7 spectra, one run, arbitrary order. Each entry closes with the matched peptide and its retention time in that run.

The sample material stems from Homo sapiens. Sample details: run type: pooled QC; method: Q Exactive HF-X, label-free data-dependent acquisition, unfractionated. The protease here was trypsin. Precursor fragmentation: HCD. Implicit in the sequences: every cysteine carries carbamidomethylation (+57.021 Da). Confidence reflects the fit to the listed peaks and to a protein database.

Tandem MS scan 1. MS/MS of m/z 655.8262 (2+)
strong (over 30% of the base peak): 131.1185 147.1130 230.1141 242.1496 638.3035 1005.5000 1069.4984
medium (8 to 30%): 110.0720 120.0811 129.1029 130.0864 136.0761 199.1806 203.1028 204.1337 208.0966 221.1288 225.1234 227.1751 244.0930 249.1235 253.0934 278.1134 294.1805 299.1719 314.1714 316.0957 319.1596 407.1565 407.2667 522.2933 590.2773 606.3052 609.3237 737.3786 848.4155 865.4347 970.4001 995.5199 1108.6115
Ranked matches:
  LQGM[Oxidation]QQSDLFK, near certain
Fragment assignments: imm(F) = 120.0811, y1-H2O = 129.1029, y1-NH3 = 130.0864, y1 = 147.1130, b2-NH3 = 225.1234, b2 = 242.1496, y2 = 294.1805, b3 = 299.1719, y3 = 407.2667, y4 = 522.2933, y10-H2O++ = 590.2773, y5 = 609.3237, y6 = 737.3786, y7-NH3 = 848.4155, y7 = 865.4347, y9-CH4SO = 1005.5000, y9 = 1069.4984
Elution time: 69.3 minutes

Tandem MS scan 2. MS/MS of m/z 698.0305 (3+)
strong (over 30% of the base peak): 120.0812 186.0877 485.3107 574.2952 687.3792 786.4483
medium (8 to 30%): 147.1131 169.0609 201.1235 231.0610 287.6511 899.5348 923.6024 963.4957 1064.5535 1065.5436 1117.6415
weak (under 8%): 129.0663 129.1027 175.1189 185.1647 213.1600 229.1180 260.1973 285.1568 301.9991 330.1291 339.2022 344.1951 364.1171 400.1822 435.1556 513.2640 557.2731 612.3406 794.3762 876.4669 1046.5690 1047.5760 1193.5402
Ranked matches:
  GQVDLVDTM[Oxidation]AFLVIPNSTR, near certain
Fragment assignments: imm(F) = 120.0812, b2-NH3 = 169.0609, y1 = 175.1189, int. LV-CO = 185.1647, b2 = 186.0877, int. DL-CO = 201.1235, int. LV = 213.1600, int. DL = 229.1180, b3 = 285.1568, y5++ = 287.6511, y6++ = 344.1951, int. DTM[Oxidation] = 364.1171, b4 = 400.1822, int. DTM[Oxidation]A = 435.1556, b5 = 513.2640, y5-NH3 = 557.2731, y5 = 574.2952, b6 = 612.3406, y6 = 687.3792, y7 = 786.4483, y8 = 899.5348, y10 = 1117.6415, b11 = 1193.5402
Elution time: 190.6 minutes

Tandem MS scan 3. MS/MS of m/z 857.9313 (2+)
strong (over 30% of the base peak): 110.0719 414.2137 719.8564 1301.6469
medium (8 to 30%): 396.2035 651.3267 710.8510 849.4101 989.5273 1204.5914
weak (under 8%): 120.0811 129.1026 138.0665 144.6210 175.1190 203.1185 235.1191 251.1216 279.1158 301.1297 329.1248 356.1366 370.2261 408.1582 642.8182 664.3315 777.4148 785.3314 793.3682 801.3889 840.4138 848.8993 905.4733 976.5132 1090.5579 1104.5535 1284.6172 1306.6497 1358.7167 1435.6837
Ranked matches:
  LYHPNNAQLGMAVMR, near certain
Fragment assignments: imm(H) = 110.0719, y1 = 175.1190, int. HP = 235.1191, int. YH = 301.1297, b3-H2O = 396.2035, b3 = 414.2137, y12-NH3++ = 642.8182, y12++ = 651.3267, y6 = 664.3315, y13++ = 719.8564, y7 = 777.4148, b7-NH3 = 793.3682, y14++ = 801.3889, p-NH3++ = 849.4101, y8 = 905.4733, y9 = 976.5132, y10 = 1090.5579, y11 = 1204.5914, y12-NH3 = 1284.6172, y12 = 1301.6469
Elution time: 100.4 minutes

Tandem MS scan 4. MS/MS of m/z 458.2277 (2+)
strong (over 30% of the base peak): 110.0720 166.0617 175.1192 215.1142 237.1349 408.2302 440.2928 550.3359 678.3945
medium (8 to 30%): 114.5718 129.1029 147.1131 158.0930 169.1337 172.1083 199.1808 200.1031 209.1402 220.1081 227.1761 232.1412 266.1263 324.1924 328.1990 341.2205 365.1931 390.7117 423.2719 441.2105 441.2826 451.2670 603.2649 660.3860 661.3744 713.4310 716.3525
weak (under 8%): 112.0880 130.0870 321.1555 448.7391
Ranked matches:
  AQLCNPGR, very likely
Fragment assignments: imm(R-NH3) = 112.0880, y1-NH3 = 158.0930, a2 = 172.1083, y1 = 175.1192, b2 = 200.1031, y2-NH3 = 215.1142, y2 = 232.1412, y5 = 603.2649, y6 = 716.3525
Elution time: 15.8 minutes

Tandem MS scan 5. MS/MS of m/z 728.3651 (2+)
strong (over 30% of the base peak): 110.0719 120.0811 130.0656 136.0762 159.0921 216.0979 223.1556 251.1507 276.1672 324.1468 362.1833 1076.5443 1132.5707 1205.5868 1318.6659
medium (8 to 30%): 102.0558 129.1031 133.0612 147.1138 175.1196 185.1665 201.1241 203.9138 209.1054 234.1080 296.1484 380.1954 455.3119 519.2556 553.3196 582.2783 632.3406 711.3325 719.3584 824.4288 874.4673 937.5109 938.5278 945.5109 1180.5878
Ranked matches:
  HLEMAEILGADTR, near certain
Fragment assignments: imm(E) = 102.0558, imm(H) = 110.0719, y1 = 175.1196, a2 = 223.1556, b2 = 251.1507, y2 = 276.1672, b3-H2O = 362.1833, b3 = 380.1954, y5 = 519.2556, b5 = 582.2783, y6 = 632.3406, p-H2O++ = 719.3584, y8 = 874.4673, y9 = 945.5109, y10 = 1076.5443, b11 = 1180.5878, y11 = 1205.5868, y12 = 1318.6659
Elution time: 136.8 minutes

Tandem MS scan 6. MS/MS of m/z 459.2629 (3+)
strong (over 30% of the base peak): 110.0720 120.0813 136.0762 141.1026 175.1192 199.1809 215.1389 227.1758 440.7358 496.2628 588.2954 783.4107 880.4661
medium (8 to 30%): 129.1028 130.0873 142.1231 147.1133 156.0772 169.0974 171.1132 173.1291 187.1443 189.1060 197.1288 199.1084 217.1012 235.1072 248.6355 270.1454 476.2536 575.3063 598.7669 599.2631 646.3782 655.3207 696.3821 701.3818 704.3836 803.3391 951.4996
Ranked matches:
  LITPAPSSLPHSR, near certain
Fragment assignments: imm(H) = 110.0720, int. PA-CO = 141.1026, int. PA = 169.0974, int. TP-CO = 171.1132, y1 = 175.1192, int. IT-CO = 187.1443, int. IT-H2O = 197.1288, int. TP = 199.1084, a2 = 199.1809, int. IT = 215.1389, b2 = 227.1758, y4++ = 248.6355, int. TPA = 270.1454, y8++ = 440.7358, y9++ = 476.2536, y4 = 496.2628, y11++ = 575.3063, y6 = 696.3821, y7 = 783.4107, y8 = 880.4661, y9 = 951.4996
Elution time: 74.0 minutes

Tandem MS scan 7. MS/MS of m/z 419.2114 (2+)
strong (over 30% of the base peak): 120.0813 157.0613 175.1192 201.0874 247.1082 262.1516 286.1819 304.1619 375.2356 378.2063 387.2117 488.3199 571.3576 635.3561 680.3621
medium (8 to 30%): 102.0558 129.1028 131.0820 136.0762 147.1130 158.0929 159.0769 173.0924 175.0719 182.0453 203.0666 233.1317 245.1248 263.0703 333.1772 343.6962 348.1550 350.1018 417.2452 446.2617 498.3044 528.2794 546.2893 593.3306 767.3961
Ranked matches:
  SDM[Oxidation]LLSR, near certain
Fragment assignments: y1-NH3 = 158.0929, a2 = 175.0719, y1 = 175.1192, b2 = 203.0666, y2-NH3 = 245.1248, y2 = 262.1516, b3 = 350.1018, y3 = 375.2356, p-CH4SO++ = 387.2117, y4 = 488.3199, y5-CH4SO = 571.3576, y5 = 635.3561
Elution time: 36.2 minutes